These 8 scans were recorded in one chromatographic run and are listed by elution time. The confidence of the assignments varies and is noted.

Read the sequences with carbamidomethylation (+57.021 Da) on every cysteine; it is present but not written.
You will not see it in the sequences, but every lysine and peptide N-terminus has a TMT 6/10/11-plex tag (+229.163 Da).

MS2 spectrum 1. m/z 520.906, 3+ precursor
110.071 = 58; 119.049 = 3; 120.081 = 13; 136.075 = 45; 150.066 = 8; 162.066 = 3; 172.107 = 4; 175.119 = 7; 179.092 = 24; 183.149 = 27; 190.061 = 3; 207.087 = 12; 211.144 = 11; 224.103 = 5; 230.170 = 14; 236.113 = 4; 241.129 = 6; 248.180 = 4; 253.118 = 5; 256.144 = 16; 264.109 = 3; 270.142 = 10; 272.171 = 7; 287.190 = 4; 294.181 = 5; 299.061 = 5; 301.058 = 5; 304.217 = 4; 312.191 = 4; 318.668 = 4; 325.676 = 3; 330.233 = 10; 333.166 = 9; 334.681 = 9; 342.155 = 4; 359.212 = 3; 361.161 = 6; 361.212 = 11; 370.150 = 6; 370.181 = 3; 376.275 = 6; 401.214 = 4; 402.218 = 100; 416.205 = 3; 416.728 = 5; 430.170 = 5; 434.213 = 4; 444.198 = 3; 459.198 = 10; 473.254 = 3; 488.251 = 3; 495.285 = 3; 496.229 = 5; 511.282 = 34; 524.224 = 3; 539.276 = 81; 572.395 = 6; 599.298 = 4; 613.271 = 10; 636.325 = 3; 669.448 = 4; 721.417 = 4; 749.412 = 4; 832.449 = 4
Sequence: GDHPLT(ph)PGSHYA
Estimated confidence: very likely, 90%
Next best: GDHPLTPGS(ph)HYA - long shot, 5%
Marked peaks (first sequence):
m/z 253.118: y2
m/z 287.190: b1
m/z 402.218: b2
m/z 539.276: b3
m/z 270.142: b3++
m/z 636.325: b4
m/z 318.668: b4++
m/z 749.412: b5
m/z 459.198: y4-H2O
m/z 613.271: y6-H2O
m/z 832.449: b6-H3PO4
m/z 416.728: b6-H3PO4++
m/z 511.282: a3
m/z 721.417: a5
m/z 488.251: parent-H3PO4+++
m/z 183.149: internal PL-CO
m/z 211.144: internal PL
m/z 110.071: immonium H
m/z 136.075: immonium Y
m/z 230.170: cleaved tag

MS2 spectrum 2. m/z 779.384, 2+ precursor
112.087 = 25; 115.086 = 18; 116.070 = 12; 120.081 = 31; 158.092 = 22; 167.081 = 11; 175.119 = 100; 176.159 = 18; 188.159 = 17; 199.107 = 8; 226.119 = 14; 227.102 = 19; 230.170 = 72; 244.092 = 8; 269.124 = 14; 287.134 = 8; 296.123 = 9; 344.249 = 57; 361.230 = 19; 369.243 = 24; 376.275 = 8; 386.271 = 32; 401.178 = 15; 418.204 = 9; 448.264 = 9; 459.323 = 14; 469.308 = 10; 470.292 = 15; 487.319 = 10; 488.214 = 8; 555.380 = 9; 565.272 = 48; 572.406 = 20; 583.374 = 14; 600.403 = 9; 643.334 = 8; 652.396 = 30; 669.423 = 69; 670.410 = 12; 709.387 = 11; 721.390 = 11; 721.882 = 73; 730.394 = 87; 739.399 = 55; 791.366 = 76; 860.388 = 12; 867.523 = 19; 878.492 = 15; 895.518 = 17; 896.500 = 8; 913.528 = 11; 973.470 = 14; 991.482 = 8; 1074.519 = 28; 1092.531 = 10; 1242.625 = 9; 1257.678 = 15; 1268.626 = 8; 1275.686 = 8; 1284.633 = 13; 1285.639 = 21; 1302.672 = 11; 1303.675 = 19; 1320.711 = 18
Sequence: RTLS(ph)PEFNER
Estimated confidence: near certain, 99%
Marked peaks:
m/z 175.119: y1
m/z 418.204: y3
m/z 565.272: y4
m/z 791.366: y6
m/z 386.271: b1
m/z 487.319: b2
m/z 600.403: b3
m/z 158.092: y1-NH3
m/z 287.134: y2-NH3
m/z 401.178: y3-NH3
m/z 860.388: y7-H3PO4
m/z 973.470: y8-H3PO4
m/z 1074.519: y9-H3PO4
m/z 469.308: b2-H2O
m/z 470.292: b2-NH3
m/z 583.374: b3-NH3
m/z 669.423: b4-H3PO4
m/z 895.518: b6-H3PO4
m/z 448.264: b6-H3PO4++
m/z 643.334: b9-H3PO4++
m/z 459.323: a2
m/z 572.406: a3
m/z 730.394: parent-H3PO4++
m/z 199.107: internal PE-CO
m/z 227.102: internal PE
m/z 244.092: internal NE
m/z 488.214: internal PEFN
m/z 112.087: immonium R-NH3
m/z 120.081: immonium F
m/z 230.170: cleaved tag

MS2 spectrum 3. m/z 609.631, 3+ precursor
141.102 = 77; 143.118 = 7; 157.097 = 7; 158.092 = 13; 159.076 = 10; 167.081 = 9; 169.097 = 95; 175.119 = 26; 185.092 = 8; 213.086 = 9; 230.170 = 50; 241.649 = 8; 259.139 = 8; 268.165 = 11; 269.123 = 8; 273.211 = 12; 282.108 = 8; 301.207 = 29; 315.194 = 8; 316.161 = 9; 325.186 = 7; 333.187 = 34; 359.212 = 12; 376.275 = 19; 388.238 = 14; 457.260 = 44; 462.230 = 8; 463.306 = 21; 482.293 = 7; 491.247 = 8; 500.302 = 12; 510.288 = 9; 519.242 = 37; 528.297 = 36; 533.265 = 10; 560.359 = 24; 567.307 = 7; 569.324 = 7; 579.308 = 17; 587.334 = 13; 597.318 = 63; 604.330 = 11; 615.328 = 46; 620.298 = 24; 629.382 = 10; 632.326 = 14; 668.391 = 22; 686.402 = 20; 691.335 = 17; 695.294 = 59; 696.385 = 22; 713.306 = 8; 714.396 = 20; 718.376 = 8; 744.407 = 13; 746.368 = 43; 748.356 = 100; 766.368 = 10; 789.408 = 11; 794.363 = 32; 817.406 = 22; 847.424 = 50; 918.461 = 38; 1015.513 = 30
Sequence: ASS(ph)ASVPAVGASAEGTR
Estimated confidence: very likely, 95%
Marked peaks:
m/z 175.119: y1
m/z 333.187: y3
m/z 462.230: y4
m/z 533.265: y5
m/z 620.298: y6
m/z 691.335: y7
m/z 748.356: y8
m/z 847.424: y9
m/z 918.461: y10
m/z 1015.513: y11
m/z 301.207: b1
m/z 388.238: b2
m/z 713.306: b5
m/z 158.092: y1-NH3
m/z 259.139: y2-NH3
m/z 316.161: y3-NH3
m/z 457.260: b3-H3PO4
m/z 528.297: b4-H3PO4
m/z 615.328: b5-H3PO4
m/z 695.294: b5-H2O
m/z 714.396: b6-H3PO4
m/z 794.363: b6-H2O
m/z 273.211: a1
m/z 141.102: internal PA-CO
m/z 157.097: internal VG
m/z 159.076: internal AS
m/z 169.097: internal PA
m/z 268.165: internal VPA
m/z 325.186: internal PAVG
m/z 230.170: cleaved tag

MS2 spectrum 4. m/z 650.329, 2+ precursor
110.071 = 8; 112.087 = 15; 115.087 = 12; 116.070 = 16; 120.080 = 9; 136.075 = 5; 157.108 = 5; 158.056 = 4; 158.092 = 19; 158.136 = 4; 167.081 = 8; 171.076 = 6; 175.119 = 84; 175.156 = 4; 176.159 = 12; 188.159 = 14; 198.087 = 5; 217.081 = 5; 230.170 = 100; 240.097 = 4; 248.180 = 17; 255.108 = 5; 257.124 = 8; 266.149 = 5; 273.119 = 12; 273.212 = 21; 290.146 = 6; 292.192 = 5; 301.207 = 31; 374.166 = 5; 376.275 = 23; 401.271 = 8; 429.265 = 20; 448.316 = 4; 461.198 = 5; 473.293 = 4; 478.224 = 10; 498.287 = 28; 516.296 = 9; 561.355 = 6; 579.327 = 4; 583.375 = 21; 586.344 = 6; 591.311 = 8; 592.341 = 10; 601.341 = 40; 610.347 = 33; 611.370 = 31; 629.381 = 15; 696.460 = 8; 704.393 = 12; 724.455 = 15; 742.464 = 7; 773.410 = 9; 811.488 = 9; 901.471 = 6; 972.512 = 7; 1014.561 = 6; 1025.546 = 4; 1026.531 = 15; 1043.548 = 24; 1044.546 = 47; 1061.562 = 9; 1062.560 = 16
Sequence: AQS(ph)LLSTDR
Estimated confidence: near certain, 99%
Marked peaks:
m/z 175.119: y1
m/z 290.146: y2
m/z 478.224: y4
m/z 591.311: y5
m/z 704.393: y6
m/z 301.207: b1
m/z 429.265: b2
m/z 157.108: y1-H2O
m/z 158.092: y1-NH3
m/z 273.119: y2-NH3
m/z 374.166: y3-NH3
m/z 461.198: y4-NH3
m/z 773.410: y7-H3PO4
m/z 901.471: y8-H3PO4
m/z 498.287: b3-H3PO4
m/z 611.370: b4-H3PO4
m/z 724.455: b5-H3PO4
m/z 811.488: b6-H3PO4
m/z 273.212: a1
m/z 401.271: a2
m/z 601.341: parent-H3PO4++
m/z 217.081: internal TD
m/z 112.087: immonium R-NH3
m/z 230.170: cleaved tag

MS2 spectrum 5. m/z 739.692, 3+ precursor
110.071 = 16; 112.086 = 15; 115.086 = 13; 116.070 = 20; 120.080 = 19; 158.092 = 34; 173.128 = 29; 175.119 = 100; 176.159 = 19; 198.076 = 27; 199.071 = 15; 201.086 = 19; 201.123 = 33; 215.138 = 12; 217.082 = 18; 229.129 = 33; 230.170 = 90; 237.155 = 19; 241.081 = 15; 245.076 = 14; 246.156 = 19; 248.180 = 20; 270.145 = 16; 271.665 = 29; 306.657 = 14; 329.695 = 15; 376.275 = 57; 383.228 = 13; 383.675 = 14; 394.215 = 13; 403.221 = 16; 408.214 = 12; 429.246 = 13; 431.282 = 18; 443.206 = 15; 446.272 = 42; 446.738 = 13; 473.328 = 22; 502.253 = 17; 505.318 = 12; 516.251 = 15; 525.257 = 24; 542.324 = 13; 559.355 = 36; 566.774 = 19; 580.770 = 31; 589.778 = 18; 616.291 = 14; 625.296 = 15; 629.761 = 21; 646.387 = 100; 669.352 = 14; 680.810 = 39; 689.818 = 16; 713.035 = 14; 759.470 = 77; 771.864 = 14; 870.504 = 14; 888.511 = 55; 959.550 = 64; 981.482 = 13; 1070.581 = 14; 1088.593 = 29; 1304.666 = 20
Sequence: SRS(ph)GSESEEAELSLSLAR
Estimated confidence: likely, 80%
Next best: S(ph)RSGSESEEAELSLSLAR - long shot, 10%; SRSGS(ph)ESEEAELSLSLAR - long shot, 5%
Marked peaks (first sequence):
m/z 175.119: y1
m/z 246.156: y2
m/z 446.272: y4
m/z 559.355: y5
m/z 646.387: y6
m/z 759.470: y7
m/z 888.511: y8
m/z 959.550: y9
m/z 1088.593: y10
m/z 1304.666: y12
m/z 237.155: b2++
m/z 629.761: b9++
m/z 158.092: y1-NH3
m/z 229.129: y2-NH3
m/z 429.246: y4-NH3
m/z 870.504: y8-H2O
m/z 1070.581: y10-H2O
m/z 542.324: b3-H3PO4
m/z 271.665: b3-H3PO4++
m/z 383.675: b5-H2O++
m/z 408.214: b6-H3PO4++
m/z 516.251: b8-H3PO4++
m/z 580.770: b9-H3PO4++
m/z 616.291: b10-H3PO4++
m/z 680.810: b11-H3PO4++
m/z 173.128: internal LS-CO
m/z 199.071: internal SE-H2O
m/z 201.086: internal EA
m/z 201.123: internal LS
m/z 217.082: internal SE
m/z 112.086: immonium R-NH3
m/z 230.170: cleaved tag

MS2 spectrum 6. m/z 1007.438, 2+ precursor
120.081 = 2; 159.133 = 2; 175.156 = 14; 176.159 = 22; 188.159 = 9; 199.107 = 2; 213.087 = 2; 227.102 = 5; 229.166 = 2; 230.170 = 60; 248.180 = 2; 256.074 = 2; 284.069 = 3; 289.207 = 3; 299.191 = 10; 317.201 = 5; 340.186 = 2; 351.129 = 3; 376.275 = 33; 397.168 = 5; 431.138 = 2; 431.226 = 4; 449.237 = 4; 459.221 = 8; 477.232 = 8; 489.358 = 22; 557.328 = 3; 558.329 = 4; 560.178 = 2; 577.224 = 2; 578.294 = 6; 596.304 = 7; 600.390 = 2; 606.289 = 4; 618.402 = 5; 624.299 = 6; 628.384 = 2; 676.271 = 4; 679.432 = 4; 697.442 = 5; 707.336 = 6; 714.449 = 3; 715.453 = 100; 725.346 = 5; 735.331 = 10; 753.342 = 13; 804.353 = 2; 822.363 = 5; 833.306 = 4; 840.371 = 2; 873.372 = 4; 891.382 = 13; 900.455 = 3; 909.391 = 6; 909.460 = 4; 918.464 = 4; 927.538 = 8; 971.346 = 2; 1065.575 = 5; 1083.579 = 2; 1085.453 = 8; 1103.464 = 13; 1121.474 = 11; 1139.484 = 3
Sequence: SCFES(ph)S(ph)PDPELK
Estimated confidence: likely, 70%
Next best: S(ph)CFESS(ph)PDPELK - long shot, 30%
Marked peaks (first sequence):
m/z 376.275: y1
m/z 489.358: y2
m/z 618.402: y3
m/z 715.453: y4
m/z 927.538: y6
m/z 317.201: b1
m/z 477.232: b2
m/z 624.299: b3
m/z 753.342: b4
m/z 600.390: y3-H2O
m/z 697.442: y4-H2O
m/z 459.221: b2-H2O
m/z 606.289: b3-H2O
m/z 735.331: b4-H2O
m/z 822.363: b5-H3PO4
m/z 289.207: a1
m/z 449.237: a2
m/z 596.304: a3
m/z 725.346: a4
m/z 199.107: internal PE-CO
m/z 213.087: internal PD
m/z 227.102: internal PE
m/z 340.186: internal PEL
m/z 120.081: immonium F
m/z 230.170: cleaved tag

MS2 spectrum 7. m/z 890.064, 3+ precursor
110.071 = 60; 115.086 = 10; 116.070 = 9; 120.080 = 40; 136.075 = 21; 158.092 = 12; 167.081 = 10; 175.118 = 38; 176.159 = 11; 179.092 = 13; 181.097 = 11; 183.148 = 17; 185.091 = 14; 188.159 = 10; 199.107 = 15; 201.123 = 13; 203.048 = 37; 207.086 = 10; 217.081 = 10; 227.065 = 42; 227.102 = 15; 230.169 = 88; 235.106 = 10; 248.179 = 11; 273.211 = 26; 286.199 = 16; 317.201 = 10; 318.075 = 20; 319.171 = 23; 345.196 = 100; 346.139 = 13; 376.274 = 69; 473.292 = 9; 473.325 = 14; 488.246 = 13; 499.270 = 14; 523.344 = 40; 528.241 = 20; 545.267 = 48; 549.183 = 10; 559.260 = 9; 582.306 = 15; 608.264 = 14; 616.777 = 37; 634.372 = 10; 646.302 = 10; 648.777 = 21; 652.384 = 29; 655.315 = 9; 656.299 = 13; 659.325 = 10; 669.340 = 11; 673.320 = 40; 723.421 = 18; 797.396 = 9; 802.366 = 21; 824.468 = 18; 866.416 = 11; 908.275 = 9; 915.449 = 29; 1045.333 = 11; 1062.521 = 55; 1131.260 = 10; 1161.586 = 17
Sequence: DPGM(ox)S(ph)QSHNDLVFLEQPEGSR
Estimated confidence: likely, 70%
Next best: DPGM(ox)SQS(ph)HNDLVFLEQPEGSR - long shot, 30%
Marked peaks (first sequence):
m/z 175.118: y1
m/z 319.171: y3
m/z 545.267: y5
m/z 673.320: y6
m/z 802.366: y7
m/z 915.449: y8
m/z 1062.521: y9
m/z 1161.586: y10
m/z 345.196: b1
m/z 499.270: b3
m/z 646.302: b4
m/z 158.092: y1-NH3
m/z 528.241: y5-NH3
m/z 655.315: y6-H2O
m/z 656.299: y6-NH3
m/z 582.306: b4-CH4SO
m/z 648.777: b10-H3PO4++
m/z 317.201: a1
m/z 199.107: internal PE-CO
m/z 227.102: internal PE
m/z 110.071: immonium H
m/z 120.080: immonium F
m/z 230.169: cleaved tag

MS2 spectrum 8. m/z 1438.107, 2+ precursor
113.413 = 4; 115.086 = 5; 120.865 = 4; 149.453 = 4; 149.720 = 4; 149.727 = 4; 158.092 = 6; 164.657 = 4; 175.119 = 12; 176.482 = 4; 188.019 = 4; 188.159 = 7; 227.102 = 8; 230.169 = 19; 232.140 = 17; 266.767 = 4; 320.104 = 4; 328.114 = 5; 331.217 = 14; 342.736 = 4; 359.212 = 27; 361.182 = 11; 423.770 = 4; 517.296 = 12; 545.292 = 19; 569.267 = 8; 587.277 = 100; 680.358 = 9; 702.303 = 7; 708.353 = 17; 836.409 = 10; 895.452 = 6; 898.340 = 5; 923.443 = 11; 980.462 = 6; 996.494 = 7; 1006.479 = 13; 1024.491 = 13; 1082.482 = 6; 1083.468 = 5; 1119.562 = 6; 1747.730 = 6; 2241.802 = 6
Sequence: EWYQSTIPQS(ph)PS(ph)PAPDDPEEGR
Estimated confidence: near certain, 98%
Marked peaks:
m/z 175.119: y1
m/z 232.140: y2
m/z 361.182: y3
m/z 587.277: y5
m/z 702.303: y6
m/z 1082.482: y10
m/z 359.212: b1
m/z 545.292: b2
m/z 708.353: b3
m/z 836.409: b4
m/z 923.443: b5
m/z 1024.491: b6
m/z 158.092: y1-NH3
m/z 569.267: y5-H2O
m/z 1006.479: b6-H2O
m/z 1119.562: b7-H2O
m/z 331.217: a1
m/z 517.296: a2
m/z 680.358: a3
m/z 895.452: a5
m/z 996.494: a6
m/z 227.102: internal PE
m/z 328.114: internal PDD
m/z 230.169: cleaved tag

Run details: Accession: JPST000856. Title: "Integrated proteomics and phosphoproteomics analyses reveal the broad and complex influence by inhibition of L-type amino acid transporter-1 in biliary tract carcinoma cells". Sample organism: Homo sapiens. The sample: strain: KKU-100; material: biliary tract cancer cells; extract: IMAC phosphopeptide enrichment. Enzyme: trypsin. Spectra were acquired on Q Exactive.